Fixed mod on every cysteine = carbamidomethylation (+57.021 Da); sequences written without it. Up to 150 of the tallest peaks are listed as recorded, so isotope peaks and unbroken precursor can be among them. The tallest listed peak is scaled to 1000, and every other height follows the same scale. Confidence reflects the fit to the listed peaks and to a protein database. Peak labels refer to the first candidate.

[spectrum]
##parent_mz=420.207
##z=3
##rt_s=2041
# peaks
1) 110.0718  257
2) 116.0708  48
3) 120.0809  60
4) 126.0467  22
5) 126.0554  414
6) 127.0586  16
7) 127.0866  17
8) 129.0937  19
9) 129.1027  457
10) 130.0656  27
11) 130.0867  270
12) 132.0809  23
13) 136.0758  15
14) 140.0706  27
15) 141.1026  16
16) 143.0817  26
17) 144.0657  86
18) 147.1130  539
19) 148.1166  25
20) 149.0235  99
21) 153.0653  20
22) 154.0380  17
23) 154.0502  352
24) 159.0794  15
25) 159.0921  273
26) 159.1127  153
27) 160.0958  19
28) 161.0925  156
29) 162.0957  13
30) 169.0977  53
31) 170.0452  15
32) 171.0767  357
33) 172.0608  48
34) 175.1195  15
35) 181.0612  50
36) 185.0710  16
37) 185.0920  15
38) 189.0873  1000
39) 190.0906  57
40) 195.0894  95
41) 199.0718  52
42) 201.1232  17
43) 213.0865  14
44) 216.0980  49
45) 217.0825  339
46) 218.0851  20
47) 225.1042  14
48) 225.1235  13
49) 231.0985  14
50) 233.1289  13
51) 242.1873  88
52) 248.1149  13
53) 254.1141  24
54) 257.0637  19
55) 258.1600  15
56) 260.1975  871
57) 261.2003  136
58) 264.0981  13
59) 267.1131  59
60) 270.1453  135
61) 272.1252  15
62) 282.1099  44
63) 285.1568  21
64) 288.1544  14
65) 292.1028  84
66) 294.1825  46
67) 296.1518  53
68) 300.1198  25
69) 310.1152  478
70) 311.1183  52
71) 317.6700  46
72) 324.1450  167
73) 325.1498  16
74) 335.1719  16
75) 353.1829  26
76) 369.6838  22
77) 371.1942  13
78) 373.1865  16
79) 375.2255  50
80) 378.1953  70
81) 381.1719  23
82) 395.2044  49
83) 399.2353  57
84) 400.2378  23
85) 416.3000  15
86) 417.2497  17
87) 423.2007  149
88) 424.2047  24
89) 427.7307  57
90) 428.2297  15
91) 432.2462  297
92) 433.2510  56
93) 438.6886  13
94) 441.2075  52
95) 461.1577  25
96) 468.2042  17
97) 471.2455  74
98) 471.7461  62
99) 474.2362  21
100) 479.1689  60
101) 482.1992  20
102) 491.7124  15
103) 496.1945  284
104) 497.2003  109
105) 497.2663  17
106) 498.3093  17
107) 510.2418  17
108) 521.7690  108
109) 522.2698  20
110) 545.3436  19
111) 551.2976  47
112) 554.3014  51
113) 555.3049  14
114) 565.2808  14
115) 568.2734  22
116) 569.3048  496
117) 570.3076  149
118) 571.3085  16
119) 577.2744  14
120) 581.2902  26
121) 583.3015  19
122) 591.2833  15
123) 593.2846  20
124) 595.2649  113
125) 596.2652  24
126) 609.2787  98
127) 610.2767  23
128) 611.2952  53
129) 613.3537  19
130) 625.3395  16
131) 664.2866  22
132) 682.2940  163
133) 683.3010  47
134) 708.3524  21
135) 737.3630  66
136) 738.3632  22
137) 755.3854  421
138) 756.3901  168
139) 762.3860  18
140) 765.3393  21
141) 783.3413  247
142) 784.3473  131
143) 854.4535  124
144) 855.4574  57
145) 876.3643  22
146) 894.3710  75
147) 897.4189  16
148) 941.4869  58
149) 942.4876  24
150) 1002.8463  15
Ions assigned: 110.07 = Imm-H, 129.10 = y1-H2O, 130.09 = y1-NH3, 147.11 = y1, 148.12 = y1 iso1, 159.09 = Imm-W, 160.10 = Imm-W iso1, 189.09 = a2, 190.09 = a2 iso1, 195.09 = internal-HG, 199.07 = b2-H2O, 213.09 = internal-Q(deam)T-H2O, 217.08 = b2, 218.09 = b2 iso1, 231.10 = internal-Q(deam)T, 242.19 = y2-H2O, 260.20 = y2, 261.20 = y2 iso1, 270.15 = internal-TSV-H2O, 285.16 = y5 2+, 288.15 = internal-TSV, 296.15 = internal-WH-CO, 300.12 = b3-H2O, 310.12 = internal-HGD, 311.12 = internal-HGD iso1, 324.15 = internal-WH, 325.15 = internal-WH iso1, 369.68 = y6-NH3 2+, 373.19 = internal-SVW, 375.23 = y3, 378.20 = y6 2+, 423.20 = internal-HGDI, 424.20 = internal-HGDI iso1, 427.73 = y7 2+, 428.23 = y7 2+ iso1, 432.25 = y4, 433.25 = y4 iso1, 471.25 = y8 2+, 471.75 = y8 2+ iso1, 474.24 = internal-TSVW, 496.19 = internal-WHGD, 497.20 = internal-WHGD iso1, 521.77 = y9 2+, 522.27 = y9 2+ iso1, 551.30 = y5-H2O, 569.30 = y5, 570.31 = y5 iso1, 571.31 = y5 iso2, 755.39 = y6, 756.39 = y6 iso1, 854.45 = y7, 855.46 = y7 iso1, 941.49 = y8, 942.49 = y8 iso1
Best match: SQ(deam)TSVWHGDIK (99%)
Modified residues: deamidation on Q2
Chemical formula: C55H83N15O19
Theoretical neutral mass: 1257.5990 Da
Protein match: E3 ubiquitin-protein ligase TRIM69 (TRIM69, Q86WT6)
Location: 341-351
Stretches of unproven order: S1-Q2

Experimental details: Biological source: Homo sapiens. Proteins were subjected to digestion with trypsin. MS/MS fragmentation: HCD.